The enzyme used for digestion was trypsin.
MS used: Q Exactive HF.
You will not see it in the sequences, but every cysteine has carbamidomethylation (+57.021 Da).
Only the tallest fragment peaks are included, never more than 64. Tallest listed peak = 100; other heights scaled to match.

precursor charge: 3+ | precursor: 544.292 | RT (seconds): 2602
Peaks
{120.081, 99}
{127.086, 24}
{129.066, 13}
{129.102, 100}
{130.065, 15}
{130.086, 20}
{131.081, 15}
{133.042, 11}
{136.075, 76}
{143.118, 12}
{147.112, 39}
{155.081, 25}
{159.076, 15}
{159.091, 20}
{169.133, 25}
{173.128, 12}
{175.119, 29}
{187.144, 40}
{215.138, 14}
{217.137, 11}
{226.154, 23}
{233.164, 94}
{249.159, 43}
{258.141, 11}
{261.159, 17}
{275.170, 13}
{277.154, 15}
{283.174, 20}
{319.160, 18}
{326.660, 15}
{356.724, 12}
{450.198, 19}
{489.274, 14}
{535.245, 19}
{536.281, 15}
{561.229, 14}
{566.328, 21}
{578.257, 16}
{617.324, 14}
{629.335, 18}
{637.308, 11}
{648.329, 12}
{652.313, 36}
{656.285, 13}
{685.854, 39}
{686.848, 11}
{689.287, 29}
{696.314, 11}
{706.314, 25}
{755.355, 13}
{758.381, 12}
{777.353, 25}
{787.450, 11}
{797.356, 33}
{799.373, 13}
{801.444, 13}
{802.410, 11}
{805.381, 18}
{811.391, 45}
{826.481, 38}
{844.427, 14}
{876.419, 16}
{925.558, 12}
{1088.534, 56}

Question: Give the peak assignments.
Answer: 147.112 [y1 +K], 319.160 [y3 +GD], 450.198 [y4 +M], 578.257 [y5 +Q], 706.314 [y6 +Q], 805.381 [y7 +V], 1088.534 [y10 +PSV], 685.854 [y13++ +GPK], 261.159 [b2 +FI], 826.481 [b8], 925.558 [b9 +V], 129.102 [y1-H2O], 130.086 [y1-NH3], 561.229 [y5-NH3], 689.287 [y6-NH3], 233.164 [a2], 283.174 [internal GPK], 120.081 [imm F]

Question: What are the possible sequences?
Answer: FIGPKPSVVQQMGDK (confidence 0.99)

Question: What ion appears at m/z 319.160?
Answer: m/z 319.160 is assigned as y3, that is, the last 3 residues (GDK), charge 1+.

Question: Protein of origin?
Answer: Pyruvate carboxylase (100115516, A0A7M7TEM9), residues 138 to 152.